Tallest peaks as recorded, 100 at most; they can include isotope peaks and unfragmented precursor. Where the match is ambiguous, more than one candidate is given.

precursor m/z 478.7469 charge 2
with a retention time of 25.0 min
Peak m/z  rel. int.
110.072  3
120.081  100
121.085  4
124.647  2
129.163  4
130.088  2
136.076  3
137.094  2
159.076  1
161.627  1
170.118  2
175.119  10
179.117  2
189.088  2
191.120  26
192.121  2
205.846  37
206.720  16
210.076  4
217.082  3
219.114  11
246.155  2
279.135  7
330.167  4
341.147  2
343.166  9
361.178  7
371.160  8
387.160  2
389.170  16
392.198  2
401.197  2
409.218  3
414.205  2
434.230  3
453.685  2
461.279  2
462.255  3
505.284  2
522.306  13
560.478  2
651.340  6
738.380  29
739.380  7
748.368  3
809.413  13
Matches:
- FASELYAR (prob. 99%)
Modified residues: none
Elemental formula: C44H65N11O13
Precursor error: +3.0 ppm
Matched intensity: 65%
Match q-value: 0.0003
Fragment ions:
mz,ion
120.081,immonium F
121.085,immonium F M+1
136.076,immonium Y
159.076,int(AS)
175.119,y1
189.088,int(SE-CO)
191.120,a2
192.121,a2 M+1
217.082,int(SE)
219.114,b2
246.155,y2
330.167,int(SEL)
361.178,y6-NH3++
392.198,y3-NH3
409.218,y3
505.284,y4-NH3
522.306,y4
651.340,y5
738.380,y6
739.380,y6 M+1
809.413,y7

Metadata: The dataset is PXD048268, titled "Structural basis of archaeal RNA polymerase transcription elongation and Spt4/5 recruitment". Sampled organism(s): Pyrococcus furiosus. The sample: strain: HisOnly; material: His-tag affinity eluate from cell lysate; genotype: plasmid expressing 6xHis-tag only; treatment: pulldown bait: His-tag only (control); time: 12 hours growth; medium: half-strength SME with yeast extract, peptone, pyruvate; setting: 95 °C, anaerobic. Protease for the digest: trypsin. Instrument: Q Exactive HF.